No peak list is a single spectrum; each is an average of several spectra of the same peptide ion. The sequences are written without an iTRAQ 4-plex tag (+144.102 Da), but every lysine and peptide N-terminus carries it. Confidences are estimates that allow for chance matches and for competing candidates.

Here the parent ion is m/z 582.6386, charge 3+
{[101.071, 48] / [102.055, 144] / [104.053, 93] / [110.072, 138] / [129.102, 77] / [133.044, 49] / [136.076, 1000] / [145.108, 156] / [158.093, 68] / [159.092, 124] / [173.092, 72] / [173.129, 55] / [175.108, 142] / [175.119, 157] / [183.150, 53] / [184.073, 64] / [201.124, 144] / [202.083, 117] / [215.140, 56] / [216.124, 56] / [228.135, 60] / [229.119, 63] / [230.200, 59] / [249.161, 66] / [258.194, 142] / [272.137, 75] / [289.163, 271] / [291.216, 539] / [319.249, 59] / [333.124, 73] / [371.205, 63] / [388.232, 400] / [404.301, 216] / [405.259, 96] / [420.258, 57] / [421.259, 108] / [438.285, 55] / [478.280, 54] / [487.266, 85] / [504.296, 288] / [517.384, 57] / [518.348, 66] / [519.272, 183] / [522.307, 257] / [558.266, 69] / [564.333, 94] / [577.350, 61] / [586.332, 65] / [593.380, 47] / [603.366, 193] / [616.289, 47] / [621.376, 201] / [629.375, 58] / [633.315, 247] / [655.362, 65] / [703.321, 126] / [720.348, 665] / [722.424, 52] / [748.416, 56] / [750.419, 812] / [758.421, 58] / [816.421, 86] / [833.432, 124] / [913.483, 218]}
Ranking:
1. LYTVEYLSNMVGGR: very high, 99%
Modifications: only the fixed ones; Monoisotopic mass: 1744.8940 Da; Share of listed intensity explained: 70%; Bonds covered: 12 of 13
Ion assignments: immonium Y 136.076, b5 750.419, y7 720.348, y4 388.232, b3-H2O 504.296, y3 289.163, b3 522.307, y6 633.315, b6 913.483, b4 621.376, b4-H2O 603.366, y5 519.272, y1 175.119, intact tag 145.108, immonium E 102.055, internal-TV 201.124, b1 258.194, y7-NH3 703.321, y8 833.432, internal-SN 202.083, b2 421.259, immonium M 104.053, y3-NH3 272.137, internal-SNM 333.124, y1-NH3 158.093, internal-SN-H2O 184.073, internal-VE 229.119, y4-NH3 371.205, a1 230.200, internal-TV-CO 173.129, a5 722.424, a4 593.380, y6-NH3 616.289

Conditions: The sample comes from Plasmodium falciparum. Fragment ions were generated by HCD.